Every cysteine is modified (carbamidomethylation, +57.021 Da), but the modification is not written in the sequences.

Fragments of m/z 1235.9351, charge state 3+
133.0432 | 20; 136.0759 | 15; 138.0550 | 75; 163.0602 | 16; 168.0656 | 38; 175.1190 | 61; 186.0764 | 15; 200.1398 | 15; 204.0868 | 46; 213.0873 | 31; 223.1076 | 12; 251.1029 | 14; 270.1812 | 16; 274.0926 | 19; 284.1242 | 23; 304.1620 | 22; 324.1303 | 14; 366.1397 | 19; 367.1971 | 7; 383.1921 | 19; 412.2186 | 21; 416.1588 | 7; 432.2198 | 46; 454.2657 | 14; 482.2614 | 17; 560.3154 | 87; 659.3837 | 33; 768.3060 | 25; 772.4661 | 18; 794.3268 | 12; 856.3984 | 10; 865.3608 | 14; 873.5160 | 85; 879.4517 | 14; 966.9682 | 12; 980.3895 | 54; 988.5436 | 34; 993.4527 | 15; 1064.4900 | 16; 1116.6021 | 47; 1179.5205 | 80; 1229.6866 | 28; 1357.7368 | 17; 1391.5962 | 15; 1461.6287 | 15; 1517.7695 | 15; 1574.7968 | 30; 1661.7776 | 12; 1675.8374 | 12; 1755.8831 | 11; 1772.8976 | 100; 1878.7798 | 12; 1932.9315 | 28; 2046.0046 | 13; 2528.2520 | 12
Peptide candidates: {"KAPDAGGCVHADPDLGVLCPTGCQLQDTLVKQER": "99%"}
Modifications: only the fixed ones
Formula: C154H253N47O53S3
Calculated mass: 3704.7709 Da
Precursor error: +3.4 ppm
Matched intensity: 68%
Backbone bonds with an ion: 24 of 33
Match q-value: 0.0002
Source protein: Fibrinogen beta chain (FGB, F6PH38)
Taxon: Equus caballus
Observed mass: 3704.783 Da
Stretches of unproven order: K1-A2, P3-D4, A5-V9, P13-D14, L15-V17
Assignments: 1772.8976 y15, 560.3154 y4, 873.5160 y7, 1179.5205 b12, 175.1190 y1, 1116.6021 y9, 432.2198 y3, 988.5436 y8, 659.3837 y5, 213.0873 PD internal, 1574.7968 y13, 1229.6866 y10, 1932.9315 y16, 284.1242 APD internal, 304.1620 y2, 412.2186 b4, 133.0432 imm C(cam), 383.1921 PDLG internal, 772.4661 y6, 1357.7368 y11, 482.2614 PDLGV internal, 270.1812 LGV internal, 1064.4900 b11, 993.4527 b10, 1517.7695 y12, 1391.5962 b14, 200.1398 b2, 324.1303 HAD internal, 2046.0046 y17, 1675.8374 y14, 966.9682 y16++, 856.3984 b9, 416.1588 CPTG internal

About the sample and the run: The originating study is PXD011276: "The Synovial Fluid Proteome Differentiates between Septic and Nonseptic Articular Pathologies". Sample source (organism): Equus caballus. The sample: material: synovial fluid; health: osteoarthritis; extract: ProteoMiner low-abundance protein enrichment, on-bead tryptic digest. Digest: trypsin. The instrument used was Q Exactive.